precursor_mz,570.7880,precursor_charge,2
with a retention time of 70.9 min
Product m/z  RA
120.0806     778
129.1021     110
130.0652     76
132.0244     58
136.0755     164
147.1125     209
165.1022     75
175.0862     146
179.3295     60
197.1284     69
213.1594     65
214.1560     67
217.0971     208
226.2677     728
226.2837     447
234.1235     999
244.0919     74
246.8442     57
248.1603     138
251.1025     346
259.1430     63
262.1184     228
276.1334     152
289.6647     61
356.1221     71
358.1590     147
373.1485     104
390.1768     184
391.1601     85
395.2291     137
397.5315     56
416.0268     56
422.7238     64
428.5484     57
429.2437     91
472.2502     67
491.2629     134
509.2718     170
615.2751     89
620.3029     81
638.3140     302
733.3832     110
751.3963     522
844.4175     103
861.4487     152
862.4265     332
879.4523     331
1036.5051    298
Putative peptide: NFQIENFTK
Assignment confidence: very high
Error: +0.3 ppm
Share of listed intensity explained: 59%
Bond coverage: 7 of 8
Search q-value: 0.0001
Protein match: DNA-directed RNA polymerase subunit beta C-terminal section (rpoB2, Q8HTL7)
Taxon: Chlamydomonas reinhardtii
Precursor neutral mass: 1139.561 Da
Matched peaks:
* 120.0806 = imm(F)
* 129.1021 = y1-H2O
* 147.1125 = y1
* 234.1235 = a2
* 244.0919 = int(EN)
* 248.1603 = y2
* 262.1184 = b2
* 276.1334 = int(FQ)
* 373.1485 = b3-NH3
* 390.1768 = b3
* 391.1601 = int(ENF)
* 395.2291 = y3
* 491.2629 = y4-H2O
* 509.2718 = y4
* 615.2751 = b5-NH3
* 620.3029 = y5-H2O
* 638.3140 = y5
* 733.3832 = y6-H2O
* 751.3963 = y6
* 861.4487 = y7-H2O
* 862.4265 = y7-NH3
* 879.4523 = y7

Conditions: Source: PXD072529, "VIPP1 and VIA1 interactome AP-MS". The study's record names Synechocystis sp. PCC 6803 and Chlamydomonas reinhardtii. Proteins were digested with trypsin. Tandem mass spectra were obtained by HCD.